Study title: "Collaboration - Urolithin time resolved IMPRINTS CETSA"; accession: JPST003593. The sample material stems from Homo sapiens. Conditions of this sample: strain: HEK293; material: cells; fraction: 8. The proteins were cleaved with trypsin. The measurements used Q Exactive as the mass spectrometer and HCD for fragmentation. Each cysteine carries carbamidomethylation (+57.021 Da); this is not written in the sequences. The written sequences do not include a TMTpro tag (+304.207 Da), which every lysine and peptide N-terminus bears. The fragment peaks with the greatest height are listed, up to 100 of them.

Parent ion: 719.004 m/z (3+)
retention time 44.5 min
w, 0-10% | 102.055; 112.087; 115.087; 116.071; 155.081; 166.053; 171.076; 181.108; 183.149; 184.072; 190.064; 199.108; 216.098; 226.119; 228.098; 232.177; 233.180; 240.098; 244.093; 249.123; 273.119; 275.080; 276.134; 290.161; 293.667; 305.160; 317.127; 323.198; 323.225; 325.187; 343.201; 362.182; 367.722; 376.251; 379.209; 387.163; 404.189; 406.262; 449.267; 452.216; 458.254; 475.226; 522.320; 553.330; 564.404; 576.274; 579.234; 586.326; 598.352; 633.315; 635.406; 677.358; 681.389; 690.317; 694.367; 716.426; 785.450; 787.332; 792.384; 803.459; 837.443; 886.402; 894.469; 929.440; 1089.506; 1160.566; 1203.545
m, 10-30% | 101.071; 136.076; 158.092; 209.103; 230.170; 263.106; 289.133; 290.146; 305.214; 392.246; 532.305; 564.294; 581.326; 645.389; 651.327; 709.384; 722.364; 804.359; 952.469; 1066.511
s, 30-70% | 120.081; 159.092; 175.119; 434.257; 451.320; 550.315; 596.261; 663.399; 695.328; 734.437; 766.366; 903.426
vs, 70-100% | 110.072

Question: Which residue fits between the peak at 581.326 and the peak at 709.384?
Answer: Gap 128.058: glutamine (Q), residue mass 128.059.

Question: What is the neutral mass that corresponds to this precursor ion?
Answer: From (m/z − 1.00728) × 3 we get 2153.990 Da.

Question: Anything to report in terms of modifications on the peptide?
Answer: Yes, the peptide has deamidation on N5.

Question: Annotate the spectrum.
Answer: Q immonium (101.071) | E immonium (102.055) | H immonium (110.072) | R-NH3 immonium (112.087) | F immonium (120.081) | y_1-NH3 (158.092) | W immonium (159.092) | y_1 (175.119) | internal-HA-CO (181.108) | internal-HA (209.103) | internal-QN[Deamidated]-CO (216.098) | internal-QN[Deamidated] (244.093) | internal-GCG (275.080) | internal-FQ (276.134) | y_2-NH3 (305.160) | intact tag (305.214) | internal-VGC (317.127) | y_3-NH3 (362.182) | y_3 (379.209) | internal-FQQ (404.189) | a_1 (406.262) | b_1 (434.257) | y_8++ (452.216) | a_2 (553.330) | y_5-NH3 (579.234) | b_2 (581.326) | y_5 (596.261) | a_3 (681.389) | y_6 (695.328) | b_3 (709.384) | y_7 (766.366) | b_4 (837.443) | y_8-NH3 (886.402) | y_8 (903.426) | b_5 (952.469) | b_6 (1066.511) | y_9 (1089.506) | y_10 (1203.545)

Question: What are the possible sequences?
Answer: EFQQN[Deamidated]NWHAVGCGFR (0.98)

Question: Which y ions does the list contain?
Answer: y1, y3, y5, y6, y7, y8, y9 and y10.